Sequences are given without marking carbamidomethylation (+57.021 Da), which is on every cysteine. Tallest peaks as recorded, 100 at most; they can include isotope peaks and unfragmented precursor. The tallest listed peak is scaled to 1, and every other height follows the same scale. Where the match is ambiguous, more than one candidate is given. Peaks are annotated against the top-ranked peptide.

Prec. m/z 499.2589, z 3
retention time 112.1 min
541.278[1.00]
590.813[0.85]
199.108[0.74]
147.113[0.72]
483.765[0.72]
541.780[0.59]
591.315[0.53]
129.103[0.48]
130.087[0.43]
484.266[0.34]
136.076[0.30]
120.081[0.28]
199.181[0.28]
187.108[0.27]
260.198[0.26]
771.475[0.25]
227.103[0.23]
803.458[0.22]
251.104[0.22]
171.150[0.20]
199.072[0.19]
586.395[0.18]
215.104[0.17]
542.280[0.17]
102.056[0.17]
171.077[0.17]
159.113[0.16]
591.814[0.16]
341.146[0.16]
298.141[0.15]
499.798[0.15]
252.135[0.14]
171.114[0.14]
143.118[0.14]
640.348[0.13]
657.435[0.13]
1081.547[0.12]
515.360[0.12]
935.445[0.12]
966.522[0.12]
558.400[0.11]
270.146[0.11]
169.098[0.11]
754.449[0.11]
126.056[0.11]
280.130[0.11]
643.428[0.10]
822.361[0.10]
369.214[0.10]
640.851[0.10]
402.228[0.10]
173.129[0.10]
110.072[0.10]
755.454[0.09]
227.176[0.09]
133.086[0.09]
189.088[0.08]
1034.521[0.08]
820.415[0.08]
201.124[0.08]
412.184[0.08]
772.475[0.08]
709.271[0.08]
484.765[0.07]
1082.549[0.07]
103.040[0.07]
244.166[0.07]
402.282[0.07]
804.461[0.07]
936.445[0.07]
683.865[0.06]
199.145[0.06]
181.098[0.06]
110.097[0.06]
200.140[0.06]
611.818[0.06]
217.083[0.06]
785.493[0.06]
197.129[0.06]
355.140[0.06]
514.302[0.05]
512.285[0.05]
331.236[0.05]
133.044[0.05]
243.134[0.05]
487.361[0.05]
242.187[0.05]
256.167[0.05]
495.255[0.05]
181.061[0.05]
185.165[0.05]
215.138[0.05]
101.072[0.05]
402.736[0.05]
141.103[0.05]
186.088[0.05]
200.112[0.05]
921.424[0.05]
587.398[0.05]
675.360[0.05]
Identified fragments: a1 at 102.056 | y1-H2O at 129.103 | y1-NH3 at 130.087 | immonium C(cam) at 133.044 | immonium Y at 136.076 | y1 at 147.113 | SV-CO internal at 159.113 | SV-H2O internal at 169.098 | VV-CO internal at 171.150 | SV internal at 187.108 | a2 at 189.088 | b2-H2O at 199.072 | VV internal at 199.145 | LL-CO internal at 199.181 | VD internal at 215.104 | b2 at 217.083 | LL internal at 227.176 | y2-H2O at 242.187 | y2 at 260.198 | b3-H2O at 298.141 | y6++ at 402.228 | y7++ at 483.765 | y7++ iso1 at 484.266 | y7++ iso2 at 484.765 | y8++ at 541.278 | y8++ iso1 at 541.780 | y8++ iso2 at 542.280 | y9++ at 590.813 | y9++ iso1 at 591.315 | y9++ iso2 at 591.814 | y10++ at 640.348 | y10++ iso1 at 640.851 | y5 at 643.428 | y11++ at 683.865 | y6 at 803.458 | y6 iso1 at 804.461 | y7 at 966.522 | y8 at 1081.547 | y8 iso1 at 1082.549
Top hit: ESVVDYCNRLLK 99%
Modified residues: only the fixed ones
Intensity explained: 61%
Bond coverage: 9 of 11
Protein match: Translocation protein SEC62 (SEC62, Q99442)
Protein positions: 76-87
Precursor neutral mass: 1494.755 Da
Order not fixed by the main ion series: N8-L10

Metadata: Material from Homo sapiens was analysed. Sample details: material: colorectal tissue, microdissected cells (FFPE); clinical group: cancer. Enzyme used for proteolysis: trypsin. Fragmented by HCD.